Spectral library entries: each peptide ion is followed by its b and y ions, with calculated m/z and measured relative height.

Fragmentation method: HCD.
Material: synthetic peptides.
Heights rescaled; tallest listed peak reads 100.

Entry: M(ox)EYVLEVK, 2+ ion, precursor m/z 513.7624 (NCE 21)
147.113 / 19 y1
246.181 / 55 y2
277.085 / 58 b2
375.224 / 24 y3
375.723 / 2 y6++
440.149 / 30 b3
488.308 / 51 y4
539.217 / 19 b4
587.376 / 51 y5
652.301 / 9 b5
750.440 / 100 y6
781.344 / 19 b6
879.482 / 18 y7
880.412 / 7 b7

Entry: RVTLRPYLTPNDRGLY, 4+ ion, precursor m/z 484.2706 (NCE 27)
182.081 / 39 y1
313.708 / 1 b5++
367.557 / 3 b9+++
417.709 / 49 y7++
443.767 / 29 b7++
468.233 / 2 y8++
500.309 / 71 b8++
508.288 / 4 y4
528.299 / 6 b13+++
547.306 / 15 b14+++
550.832 / 89 b9++
585.000 / 100 b15+++
623.315 / 12 y5
656.380 / 1 b11++
713.894 / 1 b12++
737.358 / 13 y6
834.410 / 28 y7

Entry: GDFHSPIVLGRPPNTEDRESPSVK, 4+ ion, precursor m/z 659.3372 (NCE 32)
147.113 / 49 y1
173.056 / 5 b2
246.181 / 10 y2
401.725 / 13 y7++
427.214 / 3 b8++
430.266 / 5 y4
457.183 / 38 b4
459.238 / 31 y8++
517.298 / 3 y5
544.215 / 56 b5
590.317 / 8 b11++
594.643 / 5 y16+++
627.666 / 5 y17+++
646.341 / 5 y6
665.360 / 8 y18+++
697.711 / 95 y19+++
726.722 / 100 y20+++
728.357 / 28 y13++
735.694 / 5 b20+++
754.352 / 10 b7
772.408 / 15 y21+++
797.056 / 23 b22+++
802.442 / 3 y7
821.431 / 13 y22+++
830.079 / 18 b23+++
834.919 / 26 y15++
853.420 / 8 b8
859.436 / 5 b16++
891.461 / 36 y16++
916.950 / 3 b17++
917.469 / 3 y8
940.995 / 51 y17++
997.537 / 18 y18++
1046.063 / 15 y19++
1089.579 / 5 y20++